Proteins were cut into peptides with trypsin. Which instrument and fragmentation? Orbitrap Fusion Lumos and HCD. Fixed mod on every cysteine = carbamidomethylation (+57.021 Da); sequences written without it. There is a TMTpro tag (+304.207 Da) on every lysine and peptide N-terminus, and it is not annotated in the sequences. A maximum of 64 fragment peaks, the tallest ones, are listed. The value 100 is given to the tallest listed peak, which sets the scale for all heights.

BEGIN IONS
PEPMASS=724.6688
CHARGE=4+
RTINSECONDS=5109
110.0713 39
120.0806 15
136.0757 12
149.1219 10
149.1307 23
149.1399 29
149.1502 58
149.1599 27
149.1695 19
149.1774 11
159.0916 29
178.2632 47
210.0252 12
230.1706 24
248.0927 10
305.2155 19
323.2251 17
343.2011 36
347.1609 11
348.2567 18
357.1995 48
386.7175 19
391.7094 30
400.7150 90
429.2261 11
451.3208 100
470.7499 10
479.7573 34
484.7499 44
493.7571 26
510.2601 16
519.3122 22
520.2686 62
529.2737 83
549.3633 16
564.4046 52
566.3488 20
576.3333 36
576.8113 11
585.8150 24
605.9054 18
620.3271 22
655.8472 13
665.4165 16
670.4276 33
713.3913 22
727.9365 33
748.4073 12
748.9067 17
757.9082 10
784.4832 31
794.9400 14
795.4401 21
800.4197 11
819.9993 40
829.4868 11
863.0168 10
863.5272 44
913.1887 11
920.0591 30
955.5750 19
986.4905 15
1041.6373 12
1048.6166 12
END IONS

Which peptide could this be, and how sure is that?
VDGHSWALSAIDELKVDK - high, 99%

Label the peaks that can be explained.
immonium H (110.0713) | immonium W (159.0916) | whole tag (305.2155) | internal-ALSA (343.2011) | b4 2+ (357.1995) | b5-H2O 2+ (391.7094) | b5 2+ (400.7150) | y1 (451.3208) | b6-H2O 2+ (484.7499) | b6 2+ (493.7571) | b2 (519.3122) | b7-H2O 2+ (520.2686) | b7 2+ (529.2737) | y4 2+ (549.3633) | y2 (566.3488) | b3 (576.3333) | b8-H2O 2+ (576.8113) | b8 2+ (585.8150) | y5 2+ (605.9054) | b9-H2O 2+ (620.3271) | b10-H2O 2+ (655.8472) | y3 (665.4165) | y6 2+ (670.4276) | b4 (713.3913) | y7 2+ (727.9365) | y8 2+ (784.4832) | b5 (800.4197) | y9 2+ (819.9993) | y11 2+ (920.0591) | y12 2+ (955.5750) | y13 2+ (1048.6166)

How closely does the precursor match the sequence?
Expected m/z 724.6654; deviation +4.7 ppm.

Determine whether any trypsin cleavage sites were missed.
missed=1; after K15.

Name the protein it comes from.
Nuclear pore complex protein Nup155 (Nup155, Q99P88), residues 454 to 471.